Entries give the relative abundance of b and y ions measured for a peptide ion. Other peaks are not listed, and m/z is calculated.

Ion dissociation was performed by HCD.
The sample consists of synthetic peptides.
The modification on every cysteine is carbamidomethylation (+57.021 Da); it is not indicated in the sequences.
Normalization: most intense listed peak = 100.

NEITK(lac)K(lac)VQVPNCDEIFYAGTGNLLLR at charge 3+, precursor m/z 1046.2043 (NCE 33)
(175.119 55) y1
(244.093 19) b2
(288.203 18) y2
(357.177 18) b3
(401.287 9) y3
(458.225 7) b4
(514.371 6) y4
(628.414 7) y5
(658.341 15) b5
(685.436 23) y6
(786.483 14) y7
(843.505 100) y8
(858.457 22) b6
(914.542 87) y9
(957.525 14) b7
(1077.605 88) y10
(1085.584 14) b8
(1112.036 5) b17++
(1184.652 29) b9
(1224.674 82) y11
(1337.758 18) y12
(1466.800 8) y13
(1581.827 7) y14

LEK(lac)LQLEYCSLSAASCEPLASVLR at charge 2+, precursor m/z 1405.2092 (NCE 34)
(175.119 20) y1
(243.134 12) b2
(288.203 13) y2
(387.271 7) y3
(443.250 100) b3
(474.303 27) y4
(545.341 15) y5
(556.334 21) b4
(658.425 3) y6
(684.393 31) b5
(755.477 82) y7
(797.477 12) b6
(884.520 15) y8
(926.519 10) b7
(1089.583 6) b8

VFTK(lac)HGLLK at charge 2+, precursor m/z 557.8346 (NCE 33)
(147.113 40) y1
(247.144 27) b2
(260.197 18) y2
(284.184 1) y5++
(348.192 4) b3
(371.698 1) b6++
(373.281 4) y3
(384.242 4) y6++
(430.302 27) y4
(434.766 31) y7++
(508.300 56) y8++
(567.361 50) y5
(685.367 4) b5
(742.388 7) b6
(767.477 30) y6
(855.472 16) b7
(868.525 100) y7
(968.556 9) b8
(1015.594 33) y8